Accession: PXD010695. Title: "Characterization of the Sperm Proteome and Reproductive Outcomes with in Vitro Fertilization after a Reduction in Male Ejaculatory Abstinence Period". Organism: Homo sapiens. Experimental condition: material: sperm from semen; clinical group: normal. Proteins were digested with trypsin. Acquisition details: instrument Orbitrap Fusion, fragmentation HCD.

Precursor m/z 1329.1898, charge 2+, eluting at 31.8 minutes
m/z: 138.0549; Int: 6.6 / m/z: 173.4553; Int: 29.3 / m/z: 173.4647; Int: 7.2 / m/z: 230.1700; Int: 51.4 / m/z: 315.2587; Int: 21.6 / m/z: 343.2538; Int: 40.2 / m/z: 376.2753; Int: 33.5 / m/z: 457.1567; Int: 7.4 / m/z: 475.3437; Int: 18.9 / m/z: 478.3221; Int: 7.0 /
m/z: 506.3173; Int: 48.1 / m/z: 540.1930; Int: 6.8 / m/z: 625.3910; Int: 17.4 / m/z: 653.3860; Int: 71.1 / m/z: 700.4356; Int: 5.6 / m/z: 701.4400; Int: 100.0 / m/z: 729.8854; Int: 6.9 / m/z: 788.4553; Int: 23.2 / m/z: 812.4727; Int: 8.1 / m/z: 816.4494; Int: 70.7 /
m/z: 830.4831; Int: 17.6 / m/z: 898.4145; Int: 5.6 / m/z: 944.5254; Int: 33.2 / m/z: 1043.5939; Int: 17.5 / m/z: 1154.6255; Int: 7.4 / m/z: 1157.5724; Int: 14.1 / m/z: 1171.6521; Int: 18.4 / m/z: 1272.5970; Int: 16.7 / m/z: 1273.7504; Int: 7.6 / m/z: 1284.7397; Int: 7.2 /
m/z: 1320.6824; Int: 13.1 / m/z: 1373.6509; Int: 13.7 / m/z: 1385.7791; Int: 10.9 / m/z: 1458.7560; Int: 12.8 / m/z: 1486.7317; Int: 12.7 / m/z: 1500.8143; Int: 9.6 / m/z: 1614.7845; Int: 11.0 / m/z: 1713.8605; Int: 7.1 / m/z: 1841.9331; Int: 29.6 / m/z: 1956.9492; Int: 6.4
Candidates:
1. (tmt)-IYFYPEDDTIQVNEPEVK(tmt) [99%]
Molecular formula: C117[13C]8H187N23[15N]2O38 | Precursor mass error: -1.0 ppm | Share of listed intensity explained: 90% | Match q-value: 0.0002 | Species: Homo sapiens | Order taken from the database: P5-D7, P15-E16
Fragment matches:
701.44: y4
653.39: b3
816.45: b4
230.17: cleaved tag
506.32: b2
343.25: b1
376.28: y1
944.53: y6
1841.93: y14
788.46: a4
315.26: a1
475.34: y2
1171.65: y8
830.48: y5
1043.59: y7
625.39: a3
1272.60: b8
1157.57: b7
1373.65: b9
1320.68: p-NH3(2+)
1486.73: b10
1614.78: b11
1385.78: y10
1500.81: y11
812.47: y5-H2O
1154.63: y8-NH3
457.16: internal PEDD
1284.74: y9
1713.86: b12
478.32: a2
1956.95: b14